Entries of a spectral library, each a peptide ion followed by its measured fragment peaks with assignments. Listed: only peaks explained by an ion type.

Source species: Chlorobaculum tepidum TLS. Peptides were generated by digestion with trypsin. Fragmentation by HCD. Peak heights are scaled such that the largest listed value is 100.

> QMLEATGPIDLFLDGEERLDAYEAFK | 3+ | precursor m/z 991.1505
[
232.111,73 a2
242.095,74 b2-H2O
256.129,15 internal-TGP
260.106,77 b2
268.164,15 internal-GPI
294.181,100 y2
314.170,37 internal-LEA
326.171,80 internal-PID
355.181,22 b3-H2O
356.164,60 b3-NH3
364.151,31 internal-AYE
365.218,50 y3
369.213,16 internal-TGPI
373.191,77 b3
376.187,27 internal-DLF
383.192,80 internal-GPID
484.223,33 b4-H2O
489.270,20 internal-IDLF
728.362,38 y6
1015.987,34 y17^2+
1112.573,25 y9
1149.566,35 y20^2+
1241.612,27 y10
1427.676,82 y12
1428.686,91 y12 isotope
1542.714,52 y13
1655.774,31 y14
1802.873,33 y15
]
Confidence: almost certain

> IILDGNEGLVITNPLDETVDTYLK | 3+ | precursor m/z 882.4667
[
183.149,36 internal-PL-CO
199.180,100 a2
201.123,10 internal-TV
211.144,19 internal-PL
216.097,13 internal-TN
227.175,54 b2
260.197,14 y2
300.155,10 internal-EGL
301.114,11 internal-GNE
316.150,12 internal-TVD
326.171,41 internal-PLD
423.260,13 y3
455.213,15 internal-PLDE
524.308,35 y4
556.264,11 internal-PLDET
639.334,34 y5
647.331,9 y11^2+
647.834,13 y11^2+ isotope
738.400,17 y6
755.391,10 b7
795.388,23 b8-NH3
812.414,29 b8
839.447,20 y7
908.474,27 b9-NH3
925.497,29 b9
950.484,15 y8-H2O
968.492,23 y8
1007.539,14 b10-NH3
1024.564,23 b10
1065.514,9 y9-H2O
1083.520,63 y9
1196.600,27 y10
1275.655,10 y11-H2O
1293.657,84 y11
1407.698,13 y12
1508.737,18 y13
]
Confidence: almost certain

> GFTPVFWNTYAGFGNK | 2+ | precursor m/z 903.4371
[
197.128,100 internal-PV
205.097,66 b2
261.156,13 y2
265.120,7 internal-TY
280.166,16 internal-TPV-H2O
288.134,26 b3-H2O
298.176,23 internal-TPV
301.130,6 internal-WN
306.145,21 b3
318.177,49 y3
334.155,18 internal-FW
344.196,39 internal-PVF
402.178,11 internal-WNT
445.246,7 internal-FTPV
465.246,31 y4
522.267,75 y5
530.276,9 internal-PVFW
593.305,64 y6
631.323,9 b6-H2O
644.321,9 internal-PVFWN
756.368,38 y7
857.414,42 y8
954.440,19 y9-NH3
971.458,57 y9
1140.521,12 y10-NH3
1157.536,63 y10
1304.606,50 y11
1305.608,74 y11 isotope
1500.728,14 y13
1501.728,22 y13 isotope
]
Confidence: almost certain

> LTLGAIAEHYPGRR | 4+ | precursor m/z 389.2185
[
185.129,7 internal-AI
187.144,100 a2
197.129,19 b2-H2O
215.139,23 b2
242.150,23 internal-LGA
249.098,6 internal-EH-H2O
267.109,9 internal-EH
272.161,5 internal-TLG
273.135,11 internal-HY-CO
301.130,13 internal-HY
311.183,11 internal-PGR
320.135,4 internal-AEH-H2O
324.682,4 y5^2+
338.146,17 internal-AEH
384.699,8 y6-NH3^2+
393.212,19 y6^2+
430.173,5 internal-EHY
457.733,7 y7^2+
468.268,27 y4-NH3
474.244,4 internal-YPGR
484.739,5 y8-NH3^2+
485.295,28 y4
493.252,41 y8^2+
501.209,6 internal-AEHY
541.282,3 y9-NH3^2+
549.794,14 y9^2+
585.313,9 y10^2+
585.813,12 y10^2+ isotope
605.313,9 y11-NH3^2+
613.823,56 y11^2+
631.332,13 y5-NH3
648.358,11 y5
768.390,9 y6-NH3
785.415,4 y6
897.433,5 y7-NH3
968.468,6 y8-NH3
]
Confidence: almost certain

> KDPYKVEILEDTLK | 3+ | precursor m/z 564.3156
[
226.118,100 b2-H2O
227.101,19 b2-NH3
244.128,71 b2
260.195,20 y2
476.270,24 y4
504.242,22 b4
605.313,21 y5
718.393,58 y6
724.403,35 y12^2+
831.480,28 y7
960.520,34 y8
1059.584,48 y9
]
Confidence: almost certain

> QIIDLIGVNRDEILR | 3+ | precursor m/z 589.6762
[
201.123,10 internal-ID-CO
214.155,41 a2
224.139,24 b2-H2O
229.118,19 internal-ID
242.149,8 b2
338.207,9 b3-NH3
342.203,7 internal-IID
449.741,6 y7-NH3^2+
452.251,12 b4-H2O
453.233,13 b4-NH3
530.330,11 y4
536.299,45 y9^2+
583.672,42 prec-H2O^3+
592.841,37 y10^2+
645.356,9 y5
649.383,70 y11^2+
706.896,93 y12^2+
763.439,100 y13^2+
819.984,10 y14^2+
898.473,11 y7-NH3
1054.564,16 y9-NH3
]
Confidence: almost certain